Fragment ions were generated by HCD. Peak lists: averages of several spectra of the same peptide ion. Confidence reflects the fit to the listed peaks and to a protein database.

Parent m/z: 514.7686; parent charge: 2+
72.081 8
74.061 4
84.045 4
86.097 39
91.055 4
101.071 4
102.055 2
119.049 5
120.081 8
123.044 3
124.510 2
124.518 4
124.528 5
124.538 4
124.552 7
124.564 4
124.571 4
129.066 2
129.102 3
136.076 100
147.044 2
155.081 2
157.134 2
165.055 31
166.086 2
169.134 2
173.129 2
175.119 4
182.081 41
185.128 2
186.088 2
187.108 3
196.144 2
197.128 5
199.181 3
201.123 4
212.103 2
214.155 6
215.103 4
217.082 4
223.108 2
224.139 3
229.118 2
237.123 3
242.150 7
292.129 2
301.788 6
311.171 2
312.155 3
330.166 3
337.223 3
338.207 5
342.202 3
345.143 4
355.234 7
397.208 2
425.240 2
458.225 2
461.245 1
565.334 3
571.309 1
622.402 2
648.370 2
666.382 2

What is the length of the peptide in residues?
8 residues in total.

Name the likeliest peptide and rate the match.
QILLDTYY
Confidence: very high, 98%

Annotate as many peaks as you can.
m/z 74.061: Imm-T
m/z 84.045: Imm-Q-NH3
m/z 86.097: Imm-L/I
m/z 101.071: a1
m/z 136.076: Imm-Y
m/z 182.081: y1
m/z 201.123: LD-CO internal
m/z 214.155: a2
m/z 217.082: DT internal
m/z 224.139: b2-H2O
m/z 229.118: LD internal
m/z 242.150: b2
m/z 312.155: LDT-H2O internal
m/z 330.166: LDT internal
m/z 337.223: b3-H2O
m/z 338.207: b3-NH3
m/z 342.202: LLD internal
m/z 345.143: y2
m/z 355.234: b3
m/z 565.334: b5-H2O
m/z 666.382: b6-H2O

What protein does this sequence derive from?
Bifunctional aldehyde-alcohol dehydrogenase AdhE (adhE, P0A9Q7), residues 856 to 863.

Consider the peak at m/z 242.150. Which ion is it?
The m/z 242.150 peak is b2, meaning the first 2 residues (QI), charge 1+.